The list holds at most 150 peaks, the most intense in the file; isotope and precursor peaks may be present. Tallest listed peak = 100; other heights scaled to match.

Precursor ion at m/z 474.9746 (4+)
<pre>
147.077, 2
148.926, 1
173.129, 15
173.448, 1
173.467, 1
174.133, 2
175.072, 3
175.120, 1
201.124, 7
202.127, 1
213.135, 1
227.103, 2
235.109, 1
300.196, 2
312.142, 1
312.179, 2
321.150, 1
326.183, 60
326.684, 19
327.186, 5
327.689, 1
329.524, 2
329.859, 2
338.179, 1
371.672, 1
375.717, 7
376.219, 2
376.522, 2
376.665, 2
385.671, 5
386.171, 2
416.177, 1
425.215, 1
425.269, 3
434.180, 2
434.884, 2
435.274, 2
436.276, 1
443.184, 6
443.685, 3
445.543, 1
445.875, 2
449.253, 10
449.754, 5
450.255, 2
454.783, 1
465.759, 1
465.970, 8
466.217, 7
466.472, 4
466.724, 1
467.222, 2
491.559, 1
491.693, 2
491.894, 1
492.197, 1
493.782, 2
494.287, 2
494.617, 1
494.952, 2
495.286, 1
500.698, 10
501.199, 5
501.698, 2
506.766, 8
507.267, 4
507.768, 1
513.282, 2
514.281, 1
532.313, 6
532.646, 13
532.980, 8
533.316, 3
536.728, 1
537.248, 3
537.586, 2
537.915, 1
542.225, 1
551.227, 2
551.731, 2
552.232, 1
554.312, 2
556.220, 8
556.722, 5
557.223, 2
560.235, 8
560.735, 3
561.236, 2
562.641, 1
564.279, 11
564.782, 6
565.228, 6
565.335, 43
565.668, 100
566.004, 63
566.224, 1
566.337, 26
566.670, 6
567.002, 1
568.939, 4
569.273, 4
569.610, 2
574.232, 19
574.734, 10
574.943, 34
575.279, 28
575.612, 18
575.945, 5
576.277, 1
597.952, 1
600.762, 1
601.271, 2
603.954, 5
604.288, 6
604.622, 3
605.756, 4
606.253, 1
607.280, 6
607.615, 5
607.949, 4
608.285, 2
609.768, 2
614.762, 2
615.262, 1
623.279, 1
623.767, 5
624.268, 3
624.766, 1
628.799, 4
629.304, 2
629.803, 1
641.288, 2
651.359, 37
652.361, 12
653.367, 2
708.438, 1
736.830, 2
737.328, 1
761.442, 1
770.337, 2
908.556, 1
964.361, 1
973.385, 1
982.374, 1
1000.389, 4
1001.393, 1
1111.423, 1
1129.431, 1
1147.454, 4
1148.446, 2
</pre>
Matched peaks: 175.120 [y1], 312.179 [y2], 213.135 [y3 2+], 651.359 [y5], 326.183 [y5 2+], 375.717 [y6 2+], 449.253 [y7 2+], 506.766 [y8 2+], 338.179 [y8 3+], 564.279 [y9 2+], 376.522 [y9 3+], 628.799 [y10 2+], 491.559 [y12 3+], 537.248 [y13 3+], 574.943 [y14 3+], 603.954 [y15 3+], 175.072 [b2], 425.215 [b4], 641.288 [b6], 321.150 [b6 2+], 770.337 [b7], 385.671 [b7 2+], 443.184 [b8 2+], 1000.389 [b9], 500.698 [b9 2+], 1147.454 [b10], 574.232 [b10 2+], 623.767 [b11 2+], 623.279 [b6-H2O], 312.142 [b6-H2O 2+], 376.665 [b7-H2O 2+], 434.180 [b8-H2O 2+], 982.374 [b9-H2O], 491.693 [b9-H2O 2+], 565.228 [b10-H2O 2+], 614.762 [b11-H2O 2+], 147.077 [a2], 173.129 [internal SI-CO], 201.124 [internal SI], 227.103 [internal PE], 174.133 [internal SI-CO isotope], 202.127 [internal SI isotope], 326.684 [y5 2+ isotope], 327.186 [y5 2+ 2nd isotope], 327.689 [y5 2+ 3rd isotope], 376.219 [y6 2+ isotope], 386.171 [b7 2+ isotope], 443.685 [b8 2+ isotope], 449.754 [y7 2+ isotope], 450.255 [y7 2+ 2nd isotope], 491.894 [y12 3+ isotope], 492.197 [b9-H2O 2+ isotope], 501.199 [b9 2+ isotope], 501.698 [b9 2+ 2nd isotope], 507.267 [y8 2+ isotope], 507.768 [y8 2+ 2nd isotope], 537.586 [y13 3+ isotope], 537.915 [y13 3+ 2nd isotope], 564.782 [y9 2+ isotope], 574.734 [b10 2+ isotope], 575.279 [y14 3+ isotope], 575.612 [y14 3+ 2nd isotope], 575.945 [y14 3+ 3rd isotope], 604.288 [y15 3+ isotope], 604.622 [y15 3+ 2nd isotope], 615.262 [b11-H2O 2+ isotope], 624.268 [b11 2+ isotope], 624.766 [b11 2+ 2nd isotope], 629.304 [y10 2+ isotope], 629.803 [y10 2+ 2nd isotope], 652.361 [y5 isotope], 653.367 [y5 2nd isotope], 1001.393 [b9 isotope]
Ranked matches:
1. SSIHSEEDDFVPELHR	99%
Mods: none
Chemical formula: C81H121N23O30
Calculated monoisotopic mass: 1895.8650 Da
Precursor mass error: +2.3 ppm
Matched intensity: 52%
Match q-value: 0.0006
From protein: Rho GTPase-activating protein 32 (Arhgap32, Q811P8)
Residues: 43-58
Measured neutral mass: 1895.869 Da

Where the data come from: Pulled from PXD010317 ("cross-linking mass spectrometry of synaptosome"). The biological material was derived from Mus musculus. Synaptosomes/microsomes isolated by sucrose-gradient centrifugation, cross-linked with 1 mM DSSO, reduced, alkylated, Lys-C/trypsin digested, SCX fractionated; C18 reversed-phase LC on Orbitrap with CID-MS2-MS3-ETD-MS2 acquisition. Recorded for this sample: run type: fraction series; strain: C57BL/6; material: cerebellum; extract: synaptosome fraction; treatment: DSSO cross-linking; fraction: SCX fraction 18. Proteolysis: trypsin. How were the spectra acquired? On LTQ Orbitrap Elite, using CID.